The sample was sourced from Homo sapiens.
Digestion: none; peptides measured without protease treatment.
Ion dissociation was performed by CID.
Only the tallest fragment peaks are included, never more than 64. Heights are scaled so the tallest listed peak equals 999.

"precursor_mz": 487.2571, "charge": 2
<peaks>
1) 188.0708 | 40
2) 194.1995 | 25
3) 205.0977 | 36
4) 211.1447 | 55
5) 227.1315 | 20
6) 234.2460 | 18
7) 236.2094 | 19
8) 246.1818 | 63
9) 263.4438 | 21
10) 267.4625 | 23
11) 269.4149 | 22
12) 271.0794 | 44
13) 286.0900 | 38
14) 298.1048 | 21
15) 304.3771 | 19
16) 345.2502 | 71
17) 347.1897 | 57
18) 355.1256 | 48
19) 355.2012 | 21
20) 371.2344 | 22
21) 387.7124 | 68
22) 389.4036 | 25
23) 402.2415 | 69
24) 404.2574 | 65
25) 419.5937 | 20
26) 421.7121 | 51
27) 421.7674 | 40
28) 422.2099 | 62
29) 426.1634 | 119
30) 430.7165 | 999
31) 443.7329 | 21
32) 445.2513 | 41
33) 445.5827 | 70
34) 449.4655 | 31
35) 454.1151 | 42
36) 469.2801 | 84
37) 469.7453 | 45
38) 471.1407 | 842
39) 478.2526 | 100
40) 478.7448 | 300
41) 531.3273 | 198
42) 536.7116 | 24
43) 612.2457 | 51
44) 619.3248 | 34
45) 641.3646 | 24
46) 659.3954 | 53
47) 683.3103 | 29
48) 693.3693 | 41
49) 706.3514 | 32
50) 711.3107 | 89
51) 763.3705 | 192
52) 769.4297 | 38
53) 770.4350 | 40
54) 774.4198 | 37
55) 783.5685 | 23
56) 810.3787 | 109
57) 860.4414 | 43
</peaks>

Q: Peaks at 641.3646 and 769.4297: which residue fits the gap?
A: They sit 128.0651 apart, and that matches glutamine (Q) (residue mass 128.0586).

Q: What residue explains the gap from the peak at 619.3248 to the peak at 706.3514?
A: The interval measures 87.0266 and matches serine (S), residue mass 87.0320.

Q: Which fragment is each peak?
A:
205.10,y1
211.14,b2
355.20,b4
421.71,y8-H2O^2
422.21,y8-NH3^2
430.72,y8^2
478.25,p-H2O^2
478.74,p-NH3^2
619.32,y5
641.36,b7
706.35,y6
763.37,y7
769.43,b8
860.44,y8

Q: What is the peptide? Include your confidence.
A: LPGSGKTQW (confident)

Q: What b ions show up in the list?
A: b2, b4, b7 and b8.

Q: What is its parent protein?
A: Heterogeneous nuclear ribonucleoprotein U-like protein 2 (HNRNPUL2, Q1KMD3), residues 460 to 468.

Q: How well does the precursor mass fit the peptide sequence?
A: From the calculated m/z, 487.2587, an error of -3.3 ppm follows.